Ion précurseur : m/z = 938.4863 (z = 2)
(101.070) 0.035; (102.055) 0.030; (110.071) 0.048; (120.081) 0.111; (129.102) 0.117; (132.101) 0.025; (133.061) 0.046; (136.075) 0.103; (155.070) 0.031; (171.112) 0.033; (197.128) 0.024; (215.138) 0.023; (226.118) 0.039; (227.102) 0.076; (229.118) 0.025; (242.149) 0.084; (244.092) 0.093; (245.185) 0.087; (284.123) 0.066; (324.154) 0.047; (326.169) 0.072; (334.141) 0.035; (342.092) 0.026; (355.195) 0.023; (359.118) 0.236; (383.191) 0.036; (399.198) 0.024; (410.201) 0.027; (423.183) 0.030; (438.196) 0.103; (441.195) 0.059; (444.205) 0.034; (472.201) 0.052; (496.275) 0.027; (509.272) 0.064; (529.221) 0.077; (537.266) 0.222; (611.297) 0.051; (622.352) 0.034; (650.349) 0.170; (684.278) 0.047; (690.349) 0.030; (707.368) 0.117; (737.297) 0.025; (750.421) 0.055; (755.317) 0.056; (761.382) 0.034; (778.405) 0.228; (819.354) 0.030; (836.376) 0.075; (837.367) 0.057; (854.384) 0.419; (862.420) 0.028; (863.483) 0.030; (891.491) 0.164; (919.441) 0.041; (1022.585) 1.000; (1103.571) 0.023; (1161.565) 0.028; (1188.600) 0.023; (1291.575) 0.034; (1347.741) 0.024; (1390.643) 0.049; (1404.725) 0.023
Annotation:
132.101,y1 +L
245.185,y2 +L
1022.585,y10
1347.741,y13 +PEV
244.092,b2 +DQ
359.118,b3 +D
472.201,b4 +L
529.221,b5 +G
755.317,b7 +PE
854.384,b8 +V
1291.575,b12
1390.643,b13 +V
342.092,b3-NH3
836.376,b8-H2O
444.205,a4
171.112,int(LG)
197.128,int(VP)
227.102,int(PE)
229.118,int(DL)
242.149,int(LGA)
284.123,int(GPE)
324.154,int(PPE)
326.169,int(PEV)
383.191,int(DLGP)
438.196,int(PPEN)
537.266,int(PPENV)
650.349,int(PPENVL)
101.070,imm. Q
102.055,imm. E
837.367,b8-H2O M+1
Proposed sequence: DQDLGPEVPPENVLGALL
Confidence: near certain, 99%
Mods: none
Formula: C83H134N20O29
Calculated mass: 1874.9626 Da
Cleavages seen: 10 of 17
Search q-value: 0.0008
Protein's organism: Mus musculus
Order not fixed by the main ion series: D1-Q2, P6-E7, P9-N12, L14-A16

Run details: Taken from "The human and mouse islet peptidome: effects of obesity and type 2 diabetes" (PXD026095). Species in the dataset: Homo sapiens and Mus musculus. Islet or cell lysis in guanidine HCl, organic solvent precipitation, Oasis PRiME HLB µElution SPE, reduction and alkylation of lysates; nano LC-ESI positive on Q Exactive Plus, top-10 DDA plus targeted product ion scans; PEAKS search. The samples were not digested with a protease.